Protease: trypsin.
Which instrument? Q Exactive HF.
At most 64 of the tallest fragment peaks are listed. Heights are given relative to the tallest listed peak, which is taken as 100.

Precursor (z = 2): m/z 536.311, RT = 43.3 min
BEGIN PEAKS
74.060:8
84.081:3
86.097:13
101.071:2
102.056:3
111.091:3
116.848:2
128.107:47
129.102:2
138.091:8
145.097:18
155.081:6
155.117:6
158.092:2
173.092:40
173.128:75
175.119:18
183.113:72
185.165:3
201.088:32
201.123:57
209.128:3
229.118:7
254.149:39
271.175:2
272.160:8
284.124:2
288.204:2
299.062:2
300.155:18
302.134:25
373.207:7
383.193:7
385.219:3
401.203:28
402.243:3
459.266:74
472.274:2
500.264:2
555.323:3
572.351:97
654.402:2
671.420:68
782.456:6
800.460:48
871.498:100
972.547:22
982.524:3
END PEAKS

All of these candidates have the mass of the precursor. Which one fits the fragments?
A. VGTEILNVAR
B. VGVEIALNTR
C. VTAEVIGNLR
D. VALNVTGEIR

VTAEVIGNLR, choice C. b and y ions matched: 5 for A, 2 for B, 12 for C and 3 for D.

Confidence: confident
Annotated peaks: 871.498 y8; 572.351 y5; 173.128 a2; 459.266 y4; 183.113 b2-H2O; 671.420 y6; 201.123 b2; 800.460 y7; 173.092 internal TA; 254.149 b3-H2O; 201.088 internal AE; 401.203 b4; 302.134 internal TAE; 972.547 y9; 175.119 y1; 145.097 internal TA-CO; 300.155 internal AEV; 86.097 imm(L/I); 272.160 b3; 74.060 imm(T); 383.193 b4-H2O; 373.207 a4; 229.118 internal EV; 155.081 internal TA-H2O; 782.456 y7-H2O; 402.243 y3; 555.323 y5-NH3; 102.056 imm(E); 385.219 y3-NH3; 288.204 y2; 271.175 y2-NH3; 284.124 internal TAE-H2O; 158.092 y1-NH3